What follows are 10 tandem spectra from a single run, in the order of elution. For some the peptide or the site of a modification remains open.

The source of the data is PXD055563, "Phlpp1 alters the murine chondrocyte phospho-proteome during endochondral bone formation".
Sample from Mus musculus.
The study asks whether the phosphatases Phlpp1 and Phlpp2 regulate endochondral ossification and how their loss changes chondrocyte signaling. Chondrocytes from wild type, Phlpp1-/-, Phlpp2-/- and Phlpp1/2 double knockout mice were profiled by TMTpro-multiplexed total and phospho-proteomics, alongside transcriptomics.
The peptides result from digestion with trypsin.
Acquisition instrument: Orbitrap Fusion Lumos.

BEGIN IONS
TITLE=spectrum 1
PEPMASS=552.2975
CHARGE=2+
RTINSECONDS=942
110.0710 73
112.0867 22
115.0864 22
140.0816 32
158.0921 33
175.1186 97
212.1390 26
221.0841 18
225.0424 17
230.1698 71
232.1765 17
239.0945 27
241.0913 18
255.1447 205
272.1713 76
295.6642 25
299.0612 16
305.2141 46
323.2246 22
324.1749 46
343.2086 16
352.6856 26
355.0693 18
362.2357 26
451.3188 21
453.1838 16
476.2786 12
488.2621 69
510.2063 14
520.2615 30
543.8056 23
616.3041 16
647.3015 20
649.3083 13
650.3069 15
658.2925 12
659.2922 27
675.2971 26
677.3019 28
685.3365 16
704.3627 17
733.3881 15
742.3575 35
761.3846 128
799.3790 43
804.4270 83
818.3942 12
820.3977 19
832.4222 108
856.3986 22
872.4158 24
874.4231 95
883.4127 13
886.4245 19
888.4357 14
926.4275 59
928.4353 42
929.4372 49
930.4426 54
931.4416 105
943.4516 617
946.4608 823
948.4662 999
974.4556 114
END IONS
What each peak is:
ion	m/z
y2-NH3	255.1447
b8	761.3846
b9	832.4222
y1	175.1186
a9	804.4270
y2	272.1713
cleaved tag	305.2141
y10	742.3575
y1-NH3	158.0921
b1	362.2357
immonium R-NH3	112.0867
b7	704.3627
y9	685.3365
y3	343.2086
a8	733.3881
b3	476.2786
Interpretation: [+304.2071]-GGGGGGGGAPR
Match confidence: high
Chemical formula: C38[13C]7H75N15[15N]2O15
Protein: Serine/arginine-rich splicing factor 1 (Srsf1, Q6PDM2)
Residues: 99-109
Organism: Mus musculus
Peptide ends: one end was not made by the enzyme

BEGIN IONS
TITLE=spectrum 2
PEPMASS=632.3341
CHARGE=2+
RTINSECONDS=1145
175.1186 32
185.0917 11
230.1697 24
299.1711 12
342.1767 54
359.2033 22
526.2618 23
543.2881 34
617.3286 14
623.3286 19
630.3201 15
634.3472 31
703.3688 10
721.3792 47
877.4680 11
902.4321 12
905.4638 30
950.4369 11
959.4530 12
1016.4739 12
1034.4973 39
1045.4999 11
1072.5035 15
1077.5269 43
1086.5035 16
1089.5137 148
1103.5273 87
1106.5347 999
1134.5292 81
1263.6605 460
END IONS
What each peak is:
ion	m/z
precursor	1263.6605
y3-NH3	342.1767
b5	721.3792
y5	543.2881
y1	175.1186
b4	634.3472
b7	905.4638
y5-NH3	526.2618
y3	359.2033
precursor-H2O++	623.3286
y6	630.3201
y9	902.4321
a7	877.4680
b5-H2O	703.3688
Interpretation: [+304.2071]-GSGQSPSPSR
Match confidence: high
Chemical formula: C45[13C]7H87N15[15N]2O19
Protein: Hornerin (HRNR, Q86YZ3)
Organism: Homo sapiens
Peptide ends: one end was not made by the enzyme

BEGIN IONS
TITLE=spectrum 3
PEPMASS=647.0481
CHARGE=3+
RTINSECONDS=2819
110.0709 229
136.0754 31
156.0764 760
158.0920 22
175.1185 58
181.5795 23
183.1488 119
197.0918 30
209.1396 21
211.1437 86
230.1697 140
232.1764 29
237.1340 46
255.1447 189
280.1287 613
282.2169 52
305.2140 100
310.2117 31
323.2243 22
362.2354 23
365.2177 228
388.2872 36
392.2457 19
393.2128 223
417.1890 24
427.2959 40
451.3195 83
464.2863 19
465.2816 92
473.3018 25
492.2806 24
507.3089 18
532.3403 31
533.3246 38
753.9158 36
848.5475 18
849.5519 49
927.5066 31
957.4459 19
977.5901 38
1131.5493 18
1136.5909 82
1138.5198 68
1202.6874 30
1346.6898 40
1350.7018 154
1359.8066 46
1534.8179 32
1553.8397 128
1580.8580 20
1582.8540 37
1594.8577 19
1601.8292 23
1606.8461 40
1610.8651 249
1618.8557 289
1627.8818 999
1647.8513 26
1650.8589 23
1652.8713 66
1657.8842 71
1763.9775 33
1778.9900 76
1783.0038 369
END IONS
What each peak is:
ion	m/z
cleaved tag	305.2140
y1	451.3195
y6	1359.8066
b1	392.2457
b6	957.4459
Interpretation: [+304.2071]-SSTPEEVK[+304.2071]K[+304.2071] plus a sodium ion in place of a proton (+21.982 Da), site not determined
Match confidence: low

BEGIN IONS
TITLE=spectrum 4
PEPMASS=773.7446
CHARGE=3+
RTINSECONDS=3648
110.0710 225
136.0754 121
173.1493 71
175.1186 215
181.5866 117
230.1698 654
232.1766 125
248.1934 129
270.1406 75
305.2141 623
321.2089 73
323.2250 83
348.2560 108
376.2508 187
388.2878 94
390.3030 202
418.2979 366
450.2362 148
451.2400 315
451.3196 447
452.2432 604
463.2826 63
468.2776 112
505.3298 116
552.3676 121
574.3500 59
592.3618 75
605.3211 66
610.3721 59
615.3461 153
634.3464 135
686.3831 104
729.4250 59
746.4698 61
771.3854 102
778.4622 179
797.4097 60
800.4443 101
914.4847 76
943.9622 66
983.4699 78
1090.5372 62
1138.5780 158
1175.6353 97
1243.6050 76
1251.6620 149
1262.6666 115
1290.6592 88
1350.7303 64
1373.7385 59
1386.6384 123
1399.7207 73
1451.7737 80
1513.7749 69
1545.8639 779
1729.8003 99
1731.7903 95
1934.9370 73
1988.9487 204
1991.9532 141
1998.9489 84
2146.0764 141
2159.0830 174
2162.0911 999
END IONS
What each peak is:
ion	m/z
cleaved tag	305.2141
y1	451.3196
immonium H	110.0710
b1	376.2508
y7	1138.5780
y8	1251.6620
b4	634.3464
y2	552.3676
immonium Y	136.0754
a1	348.2560
y4	800.4443
y10	1451.7737
y5	914.4847
y9	1350.7303
b2	463.2826
b5	797.4097
Interpretation: [+304.2071]-ASGNYATVISHNPETK[+304.2071] + a sodium ion in place of a proton (+21.982 Da) (site open)
Match confidence: fairly high

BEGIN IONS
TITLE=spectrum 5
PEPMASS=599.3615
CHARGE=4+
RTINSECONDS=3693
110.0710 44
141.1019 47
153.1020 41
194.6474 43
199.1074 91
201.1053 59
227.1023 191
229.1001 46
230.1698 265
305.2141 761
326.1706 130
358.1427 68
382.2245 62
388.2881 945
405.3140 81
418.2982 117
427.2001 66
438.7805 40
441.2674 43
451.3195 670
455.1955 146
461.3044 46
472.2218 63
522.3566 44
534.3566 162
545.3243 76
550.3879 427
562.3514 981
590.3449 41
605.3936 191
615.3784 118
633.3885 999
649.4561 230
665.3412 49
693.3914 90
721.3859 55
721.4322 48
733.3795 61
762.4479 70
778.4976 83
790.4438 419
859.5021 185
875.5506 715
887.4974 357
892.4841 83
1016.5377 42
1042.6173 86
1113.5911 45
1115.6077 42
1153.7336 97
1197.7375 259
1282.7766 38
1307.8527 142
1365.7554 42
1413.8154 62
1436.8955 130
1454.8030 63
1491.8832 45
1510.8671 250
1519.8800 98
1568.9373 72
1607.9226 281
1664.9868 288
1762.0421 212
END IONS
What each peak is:
ion	m/z
b3	633.3885
b2	562.3514
cleaved tag	305.2141
y5	875.5506
y1	451.3195
y2	550.3879
internal PMEK[+304.2071]	790.4438
internal PPMEK[+304.2071]	887.4974
y9	1664.9868
y3	649.4561
y10	1762.0421
internal PE	227.1023
a3	605.3936
a2	534.3566
internal PPME	455.1955
y6	1307.8527
internal PEV	326.1706
y7	1436.8955
b3-H2O	615.3784
b8	1519.8800
internal PE-CO	199.1074
internal MEK[+304.2071]	693.3914
y4	778.4976
a1	405.3140
b2-NH3	545.3243
internal PME	358.1427
internal PM-CO	201.1053
internal PM	229.1001
a8	1491.8832
y10++++	441.2674
internal PMEK[+304.2071]PE	1016.5377
Interpretation: [+304.2071]-KEAPPMEK[+304.2071]PEVVK[+304.2071]
Match confidence: fairly high
Not ruled out: K[+304.2071]EAPPMEK[+304.2071]PEVVK[+304.2071], very low
Chemical formula: C90[13C]21H187N19[15N]6O29S
Protein: Small ribosomal subunit protein uS19 (Rps15, P62843)
Residues: 65-77
Organism: Mus musculus

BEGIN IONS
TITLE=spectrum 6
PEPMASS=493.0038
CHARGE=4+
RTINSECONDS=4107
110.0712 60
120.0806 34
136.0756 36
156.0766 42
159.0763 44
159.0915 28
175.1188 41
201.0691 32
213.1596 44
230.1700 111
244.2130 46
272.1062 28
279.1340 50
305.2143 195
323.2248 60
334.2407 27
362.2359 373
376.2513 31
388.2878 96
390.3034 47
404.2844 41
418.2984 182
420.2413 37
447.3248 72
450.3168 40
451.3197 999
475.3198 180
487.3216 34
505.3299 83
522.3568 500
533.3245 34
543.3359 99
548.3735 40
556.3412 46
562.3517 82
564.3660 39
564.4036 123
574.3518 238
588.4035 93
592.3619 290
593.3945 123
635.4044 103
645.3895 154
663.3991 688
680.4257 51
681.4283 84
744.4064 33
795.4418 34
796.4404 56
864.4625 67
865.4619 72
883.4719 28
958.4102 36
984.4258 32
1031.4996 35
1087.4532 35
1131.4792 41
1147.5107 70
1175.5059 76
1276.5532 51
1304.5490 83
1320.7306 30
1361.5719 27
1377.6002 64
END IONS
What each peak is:
ion	m/z
y1	451.3197
b1	362.2359
cleaved tag	305.2143
b2	475.3198
y2	564.4036
b9	1304.5490
b3	562.3517
b8	1175.5059
a2	447.3248
a8	1147.5107
a9	1276.5532
a1	334.2407
Interpretation: [+304.2071]-GLSEDTTEETLK[+304.2071] with a calcium ion in place of two protons (+37.947 Da) (unlocalised)
Match confidence: fairly high
Protein: Nucleolin (Ncl, P09405)
Residues: 575-586
Organism: Mus musculus

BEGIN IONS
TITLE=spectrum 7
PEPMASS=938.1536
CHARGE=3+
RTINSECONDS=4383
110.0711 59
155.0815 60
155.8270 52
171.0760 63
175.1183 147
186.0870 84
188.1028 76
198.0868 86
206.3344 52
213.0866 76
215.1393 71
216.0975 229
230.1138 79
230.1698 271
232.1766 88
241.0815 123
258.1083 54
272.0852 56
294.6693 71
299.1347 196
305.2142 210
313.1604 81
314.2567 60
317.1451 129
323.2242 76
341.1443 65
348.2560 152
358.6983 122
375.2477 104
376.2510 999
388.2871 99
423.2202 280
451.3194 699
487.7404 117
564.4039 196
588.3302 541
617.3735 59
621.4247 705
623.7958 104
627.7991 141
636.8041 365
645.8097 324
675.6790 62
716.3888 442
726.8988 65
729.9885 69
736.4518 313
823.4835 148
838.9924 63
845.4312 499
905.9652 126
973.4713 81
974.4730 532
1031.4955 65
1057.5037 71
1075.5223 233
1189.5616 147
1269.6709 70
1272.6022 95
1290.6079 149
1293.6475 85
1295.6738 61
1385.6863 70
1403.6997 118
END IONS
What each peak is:
ion	m/z
b1	376.2510
y3	621.4247
y1	451.3194
b3	588.3302
b6	974.4730
b5	845.4312
b4	716.3888
y4	736.4518
b7	1075.5223
internal TN	216.0975
cleaved tag	305.2142
internal TNT-H2O	299.1347
y2	564.4039
a1	348.2560
b9	1290.6079
y5	823.4835
b8	1189.5616
internal TNT	317.1451
b10	1403.6997
b9-H2O	1272.6022
internal TN-H2O	198.0868
y10-NH3	1293.6475
internal AN	186.0870
internal QE-CO	230.1138
internal PD	213.0866
internal TN-CO	188.1028
b7-H2O	1057.5037
internal TL	215.1393
b10-H2O	1385.6863
internal PDQ	341.1443
internal QE	258.1083
Interpretation: [+304.2071]-APDQEETNTLVANTSNSN[+0.9840]GLK[+304.2071]
Match confidence: fairly high
Chemical formula: C105[13C]14H196N28[15N]4O45
Protein: Proton-coupled zinc antiporter SLC30A1 (Slc30a1, Q60738)
Residues: 178-198
Organism: Mus musculus

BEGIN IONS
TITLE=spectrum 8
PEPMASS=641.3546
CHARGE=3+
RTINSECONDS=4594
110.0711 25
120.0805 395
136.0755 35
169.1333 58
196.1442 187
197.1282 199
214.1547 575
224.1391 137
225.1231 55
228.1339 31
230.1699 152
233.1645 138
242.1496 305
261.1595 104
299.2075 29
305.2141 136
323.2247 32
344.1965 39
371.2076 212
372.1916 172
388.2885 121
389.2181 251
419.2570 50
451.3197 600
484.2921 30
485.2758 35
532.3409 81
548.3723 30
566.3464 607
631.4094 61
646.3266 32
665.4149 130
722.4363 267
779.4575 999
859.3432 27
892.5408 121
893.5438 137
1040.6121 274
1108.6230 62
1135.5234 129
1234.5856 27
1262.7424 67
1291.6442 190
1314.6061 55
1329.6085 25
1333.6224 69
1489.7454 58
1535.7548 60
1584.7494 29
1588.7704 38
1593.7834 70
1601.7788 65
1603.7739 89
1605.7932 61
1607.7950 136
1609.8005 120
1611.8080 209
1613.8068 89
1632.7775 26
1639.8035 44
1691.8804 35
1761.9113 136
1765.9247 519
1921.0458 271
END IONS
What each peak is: no assignments
Interpretation: no peptide assigned

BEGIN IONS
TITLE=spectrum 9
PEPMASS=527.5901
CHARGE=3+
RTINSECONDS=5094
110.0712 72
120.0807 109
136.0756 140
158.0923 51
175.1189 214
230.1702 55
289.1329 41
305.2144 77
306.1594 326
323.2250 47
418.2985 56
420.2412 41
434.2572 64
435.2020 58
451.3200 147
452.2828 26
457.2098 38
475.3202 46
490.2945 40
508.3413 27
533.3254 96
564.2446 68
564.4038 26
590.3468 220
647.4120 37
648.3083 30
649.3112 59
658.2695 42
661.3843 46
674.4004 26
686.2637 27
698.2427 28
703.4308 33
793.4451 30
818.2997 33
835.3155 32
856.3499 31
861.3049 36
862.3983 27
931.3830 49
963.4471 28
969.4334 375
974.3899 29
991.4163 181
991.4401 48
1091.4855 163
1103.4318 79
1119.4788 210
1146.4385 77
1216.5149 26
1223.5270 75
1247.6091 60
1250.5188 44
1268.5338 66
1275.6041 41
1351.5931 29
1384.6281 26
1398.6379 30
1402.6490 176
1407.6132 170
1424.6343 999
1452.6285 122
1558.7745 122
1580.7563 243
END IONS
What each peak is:
ion	m/z
y2	306.1594
precursor	1580.7563
b3	590.3468
y1	175.1189
y7	991.4163
immonium Y	136.0756
y9-NH3	1146.4385
cleaved tag	305.2144
y4	564.2446
a8	1247.6091
y3	435.2020
b1	418.2985
y1-NH3	158.0923
b2	475.3202
b8	1275.6041
y2-NH3	289.1329
y6-NH3	861.3049
b4	703.4308
y7-NH3	974.3899
y5-NH3	698.2427
Interpretation: [+304.2071]-LGDLYEEEMR with a sodium ion in place of a proton (+21.982 Da) (unlocalised)
Match confidence: fairly high
Protein: Vimentin (Vim, P20152)
Residues: 146-155
Organism: Mus musculus

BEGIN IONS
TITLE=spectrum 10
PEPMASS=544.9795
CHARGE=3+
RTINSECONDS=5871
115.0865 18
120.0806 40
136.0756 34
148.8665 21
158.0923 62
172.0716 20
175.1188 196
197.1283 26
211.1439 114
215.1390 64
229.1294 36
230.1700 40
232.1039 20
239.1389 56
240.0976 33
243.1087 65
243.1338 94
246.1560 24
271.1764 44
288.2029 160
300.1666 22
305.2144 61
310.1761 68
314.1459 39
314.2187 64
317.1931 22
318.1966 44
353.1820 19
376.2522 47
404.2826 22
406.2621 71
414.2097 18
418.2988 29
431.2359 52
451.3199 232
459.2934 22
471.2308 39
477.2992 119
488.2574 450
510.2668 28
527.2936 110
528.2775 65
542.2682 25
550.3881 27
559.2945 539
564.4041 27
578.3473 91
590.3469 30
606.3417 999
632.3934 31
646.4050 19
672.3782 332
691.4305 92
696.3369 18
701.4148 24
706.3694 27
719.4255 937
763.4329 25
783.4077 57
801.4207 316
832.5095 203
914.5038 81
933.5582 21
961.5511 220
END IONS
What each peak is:
ion	m/z
b3	606.3417
b4	719.4255
y6	559.2945
y5	488.2574
y7	672.3782
y8	801.4207
b6	961.5511
b5	832.5095
y1	175.1188
b2	477.2992
internal EI	243.1338
a4	691.4305
a3	578.3473
y9	914.5038
b1	406.2621
internal AGN	243.1087
internal EI-CO	215.1390
y1-NH3	158.0923
cleaved tag	305.2144
y8-H2O	783.4077
y4	431.2359
internal AGNA	314.1459
y5-NH3	471.2308
y2-NH3	229.1294
y6-NH3	542.2682
y2	246.1560
b4-H2O	701.4148
y3	317.1931
y3-NH3	300.1666
b2-H2O	459.2934
a6	933.5582
internal GN	172.0716
y4-NH3	414.2097
Interpretation: [+304.2071]-TAEILELAGNAAR
Match confidence: high
Chemical formula: C64[13C]7H122N18[15N]2O23
Peptide ends: one end was not made by the enzyme